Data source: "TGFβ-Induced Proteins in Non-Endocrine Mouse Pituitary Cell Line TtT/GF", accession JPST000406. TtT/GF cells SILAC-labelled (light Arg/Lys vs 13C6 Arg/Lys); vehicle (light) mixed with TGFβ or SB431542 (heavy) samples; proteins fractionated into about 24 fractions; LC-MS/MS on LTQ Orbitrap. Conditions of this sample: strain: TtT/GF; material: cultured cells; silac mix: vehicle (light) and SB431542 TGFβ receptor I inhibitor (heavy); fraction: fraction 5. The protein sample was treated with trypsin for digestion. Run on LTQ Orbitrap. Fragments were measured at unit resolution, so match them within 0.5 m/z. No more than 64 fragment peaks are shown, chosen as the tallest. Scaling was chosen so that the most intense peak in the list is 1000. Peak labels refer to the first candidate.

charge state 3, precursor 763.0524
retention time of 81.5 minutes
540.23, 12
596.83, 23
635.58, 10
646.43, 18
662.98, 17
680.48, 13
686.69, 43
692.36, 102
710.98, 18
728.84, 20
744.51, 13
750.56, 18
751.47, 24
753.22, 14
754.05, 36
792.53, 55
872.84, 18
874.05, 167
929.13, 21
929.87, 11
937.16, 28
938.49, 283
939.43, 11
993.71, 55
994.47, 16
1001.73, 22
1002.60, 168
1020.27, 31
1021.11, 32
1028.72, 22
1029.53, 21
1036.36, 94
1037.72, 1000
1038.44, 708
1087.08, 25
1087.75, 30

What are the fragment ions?
  596.83 y10^2
  692.36 y17^3
  792.53 y13^2
  874.05 y14^2
  938.49 y15^2
  1002.60 y16^2
  1037.72 y17^2
  1087.75 y18^2

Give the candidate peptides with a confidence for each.
- LVAQEYYEVLDHC[+57.0215]SSILNK[+6.0201] [almost certain]

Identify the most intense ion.
Ion: y17^2. m/z: 1037.72. Corresponds to the last 17 residues (AQEYYEVLDHCSSILNK), charge 2+.

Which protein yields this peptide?
AH receptor-interacting protein (Aip, O08915), residues 242 to 260.

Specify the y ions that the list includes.
y10, y13, y14, y15, y16, y17 and y18.

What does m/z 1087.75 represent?
m/z 1087.75 represents y18^2, namely the last 18 residues (VAQEYYEVLDHCSSILNK), charge 2+.